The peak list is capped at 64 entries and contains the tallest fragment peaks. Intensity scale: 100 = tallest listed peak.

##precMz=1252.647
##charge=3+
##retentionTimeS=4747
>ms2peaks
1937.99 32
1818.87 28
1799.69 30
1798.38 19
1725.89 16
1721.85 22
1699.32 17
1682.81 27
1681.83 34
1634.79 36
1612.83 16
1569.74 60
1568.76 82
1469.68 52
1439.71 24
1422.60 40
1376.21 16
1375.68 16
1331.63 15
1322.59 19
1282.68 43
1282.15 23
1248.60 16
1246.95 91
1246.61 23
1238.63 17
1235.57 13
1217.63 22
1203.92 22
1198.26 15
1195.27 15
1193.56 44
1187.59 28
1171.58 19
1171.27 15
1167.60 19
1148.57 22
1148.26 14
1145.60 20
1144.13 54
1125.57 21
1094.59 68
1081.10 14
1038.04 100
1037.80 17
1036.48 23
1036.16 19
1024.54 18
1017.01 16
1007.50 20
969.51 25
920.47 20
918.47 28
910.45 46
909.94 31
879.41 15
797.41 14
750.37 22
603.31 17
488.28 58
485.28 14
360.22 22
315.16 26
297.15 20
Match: NSLPELSRVEANSTLLNVHIVFEGEKEFDQNVK
Assignment confidence: very likely, 90%
Modifications: none
Formula: C165H263N45O55
Theoretical neutral mass: 3754.9166 Da
Matched intensity: 57%
Backbone bonds with an ion: 14 of 32
Protein's organism: Homo sapiens
Observed mass: 3754.919 Da
Order not fixed by the main ion series: N1-L3, P4-E10, A11-V18, G24-E25, N31-K33
Peak identities:
m/z 297.15: b3-H2O+
m/z 315.16: b3+
m/z 360.22: y3+
m/z 488.28: y4+
m/z 603.31: y5+
m/z 750.37: y6+
m/z 797.41: b15-H2O++
m/z 879.41: y7+
m/z 909.94: y15++
m/z 910.45: y15++ 13C
m/z 969.51: b18++
m/z 1007.50: y8+
m/z 1038.04: b19++
m/z 1094.59: b20++
m/z 1125.57: b10+
m/z 1144.13: b21++
m/z 1171.58: y20-NH3++
m/z 1193.56: y10+
m/z 1217.63: b22++
m/z 1246.95: precursor-NH3+++
m/z 1282.15: b23++
m/z 1322.59: y11+
m/z 1469.68: y12+
m/z 1568.76: y13+
m/z 1634.79: b29++
m/z 1681.83: y14+
m/z 1818.87: y15+
m/z 1937.99: b18+

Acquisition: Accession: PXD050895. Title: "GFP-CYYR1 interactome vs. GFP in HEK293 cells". The biological material was derived from Homo sapiens. Experimental condition: strain: HEK293; material: cell lysate; extract: GFP-Trap affinity pull-down. The peptides come from proteins digested with trypsin. MS2 spectra: HCD, acquired on Q Exactive HF-X.